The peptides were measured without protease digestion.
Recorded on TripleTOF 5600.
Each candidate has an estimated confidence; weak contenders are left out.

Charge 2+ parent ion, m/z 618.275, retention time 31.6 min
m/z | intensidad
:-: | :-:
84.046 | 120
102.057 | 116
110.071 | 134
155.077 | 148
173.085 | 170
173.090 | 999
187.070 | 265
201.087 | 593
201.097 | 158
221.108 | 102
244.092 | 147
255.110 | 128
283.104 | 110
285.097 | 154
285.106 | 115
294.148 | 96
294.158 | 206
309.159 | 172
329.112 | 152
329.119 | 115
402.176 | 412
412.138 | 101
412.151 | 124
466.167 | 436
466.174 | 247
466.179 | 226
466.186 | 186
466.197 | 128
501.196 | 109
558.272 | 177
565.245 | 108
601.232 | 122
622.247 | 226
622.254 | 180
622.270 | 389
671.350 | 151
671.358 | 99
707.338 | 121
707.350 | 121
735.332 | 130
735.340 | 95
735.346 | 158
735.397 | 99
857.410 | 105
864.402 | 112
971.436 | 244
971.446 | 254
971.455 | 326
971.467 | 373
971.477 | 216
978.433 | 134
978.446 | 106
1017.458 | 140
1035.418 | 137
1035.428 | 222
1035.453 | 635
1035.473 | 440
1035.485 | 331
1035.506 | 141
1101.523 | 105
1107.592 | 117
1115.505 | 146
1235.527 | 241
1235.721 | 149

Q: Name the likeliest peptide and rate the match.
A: {"AEGGGELGVHM[Oxidation]Y": 0.99}

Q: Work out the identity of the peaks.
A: 173.090 = a2; 1035.453 = y10; 201.087 = b2; 402.176 = y3-CH4SO; 622.270 = y5; 971.455 = y10-CH4SO; 466.174 = y3; 294.158 = int(GVH); 558.272 = y5-CH4SO; 735.346 = y6; 671.350 = y6-CH4SO; 244.092 = int(EGG); 1017.458 = y10-H2O; 978.433 = y9; 110.071 = imm. H; 329.119 = y2; 864.402 = y7; 501.196 = b6; 565.245 = y4; 857.410 = y8-CH4SO

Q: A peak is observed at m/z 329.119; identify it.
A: m/z 329.119 is assigned as y2, that is, the last 2 residues (MY), charge 1+.

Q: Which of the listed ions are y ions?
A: y2, y3, y4, y5, y6, y7, y9 and y10.

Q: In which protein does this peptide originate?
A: Ubiquitin-like-conjugating enzyme ATG3 (ATG3, Q9NT62), residues 278 to 289.